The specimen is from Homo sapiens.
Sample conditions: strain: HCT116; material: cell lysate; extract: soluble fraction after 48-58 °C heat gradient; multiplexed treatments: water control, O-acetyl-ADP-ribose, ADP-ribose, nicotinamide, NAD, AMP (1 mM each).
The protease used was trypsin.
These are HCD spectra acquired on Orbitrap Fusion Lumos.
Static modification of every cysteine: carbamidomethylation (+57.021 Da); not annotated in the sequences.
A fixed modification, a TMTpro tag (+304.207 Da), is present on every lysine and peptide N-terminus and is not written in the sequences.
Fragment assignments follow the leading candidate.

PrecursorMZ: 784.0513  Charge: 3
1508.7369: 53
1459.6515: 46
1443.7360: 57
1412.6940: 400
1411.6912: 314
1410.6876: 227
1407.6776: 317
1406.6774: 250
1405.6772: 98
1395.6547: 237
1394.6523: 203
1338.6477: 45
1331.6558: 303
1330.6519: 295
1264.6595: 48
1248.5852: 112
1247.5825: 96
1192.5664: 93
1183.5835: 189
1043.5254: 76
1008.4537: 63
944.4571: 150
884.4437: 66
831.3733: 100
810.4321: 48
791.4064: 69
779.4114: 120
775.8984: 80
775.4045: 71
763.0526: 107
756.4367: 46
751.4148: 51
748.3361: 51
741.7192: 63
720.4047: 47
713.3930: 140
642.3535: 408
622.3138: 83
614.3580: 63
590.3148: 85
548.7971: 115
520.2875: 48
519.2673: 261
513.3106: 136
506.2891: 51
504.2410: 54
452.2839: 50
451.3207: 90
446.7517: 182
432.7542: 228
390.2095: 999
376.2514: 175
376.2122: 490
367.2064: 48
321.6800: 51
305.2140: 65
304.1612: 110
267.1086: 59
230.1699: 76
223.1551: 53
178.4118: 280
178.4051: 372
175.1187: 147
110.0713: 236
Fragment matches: 175.1187 = y1, 519.2673 = y4, 748.3361 = y6, 1008.4537 = y8, 376.2514 = b1, 513.3106 = b2, 642.3535 = b3, 321.6800 = b3^2+, 779.4114 = b4, 390.2095 = b4^2+, 446.7517 = b5^2+, 520.2875 = b6^2+, 548.7971 = b7^2+, 622.3138 = b8^2+, 831.3733 = y7-64, 944.4571 = y8-64, 1043.5254 = y9-64, 1247.5825 = y11-64, 1394.6523 = y12-64, 614.3580 = a3, 751.4148 = a4, 110.0713 = imm H, 305.2140 = tag ion, 1248.5852 = y11-64 iso1, 1395.6547 = y12-64 iso1
Candidate: AHEHIFGM[+15.9949]VLM[+15.9949]NDWSAR - 0.99
Modified residues: oxidation on M8 and oxidation on M11
Formula: C97[13C]7H157N27[15N]2O29S2
Matched intensity: 43%
Bond coverage: 12 of 16
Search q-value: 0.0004
Source protein: Fumarylacetoacetase (FAH, P16930)
Organism: Homo sapiens